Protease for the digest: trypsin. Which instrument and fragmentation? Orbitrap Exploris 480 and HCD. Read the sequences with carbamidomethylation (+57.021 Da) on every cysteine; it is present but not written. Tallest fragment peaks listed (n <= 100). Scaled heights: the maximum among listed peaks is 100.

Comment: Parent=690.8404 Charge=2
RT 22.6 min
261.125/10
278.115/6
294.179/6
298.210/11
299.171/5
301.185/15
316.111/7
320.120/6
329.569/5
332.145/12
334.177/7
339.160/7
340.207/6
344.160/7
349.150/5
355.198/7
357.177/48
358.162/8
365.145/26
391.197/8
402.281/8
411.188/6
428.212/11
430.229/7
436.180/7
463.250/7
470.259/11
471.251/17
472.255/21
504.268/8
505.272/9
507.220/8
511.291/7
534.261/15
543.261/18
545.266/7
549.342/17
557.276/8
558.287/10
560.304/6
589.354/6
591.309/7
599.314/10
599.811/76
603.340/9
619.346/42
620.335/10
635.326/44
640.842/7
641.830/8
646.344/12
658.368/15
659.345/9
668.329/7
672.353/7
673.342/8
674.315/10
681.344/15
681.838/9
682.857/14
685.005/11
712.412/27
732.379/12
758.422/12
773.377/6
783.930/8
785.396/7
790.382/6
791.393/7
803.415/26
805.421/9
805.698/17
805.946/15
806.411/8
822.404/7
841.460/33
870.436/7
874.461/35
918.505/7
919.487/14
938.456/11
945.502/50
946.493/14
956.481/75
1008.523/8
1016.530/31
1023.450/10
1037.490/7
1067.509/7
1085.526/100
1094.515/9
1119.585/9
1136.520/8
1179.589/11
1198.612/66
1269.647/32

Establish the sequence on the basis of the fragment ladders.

A precursor at m/z 690.8404 with charge 2+ means a neutral mass of 1379.666 Da.

y series, read from the C-terminus, beginning at water plus a proton (19.018):
y ion 391.197: +372.179 = a stretch of undetermined residues
y ion 504.268: +113.071 = L/I
y ion 603.340: +99.072 = V
y ion 732.379: +129.039 = E
y ion 803.415: +71.036 = A
y ion 874.461: +71.046 = A
y ion 945.502: +71.041 = A
y ion 1016.530: +71.028 = A
y ion 1179.589: +163.059 = Y
Remainder from the last y ion to MH+: 201.08 = a gap consistent with N + S

b ions in order from the N-terminus, measured from a proton (1.007):
b ion 365.145: +364.138 = a stretch of undetermined residues
b ion 436.180: +71.035 = A
b ion 507.220: +71.040 = A

Together the steps give [201.08]YAAAAEVL[372.179], with each open stretch written as its mass. Read L as L or I.

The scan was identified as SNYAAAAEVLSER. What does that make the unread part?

Gap 201.08 -> SN (201.075)
Gap 372.179 -> SER (372.176)
Its calculated mass is 1379.668 Da, and the precursor gives 1379.666.

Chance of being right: 99%
Labelled peaks:
b3	365.145
y3	391.197
b4	436.180
y4	504.268
b5	507.220
y5	603.340
parent-H2O^2+	681.838
y6	732.379
y7-H2O	785.396
y7	803.415
y8	874.461
y9	945.502
y10	1016.530
y11	1179.589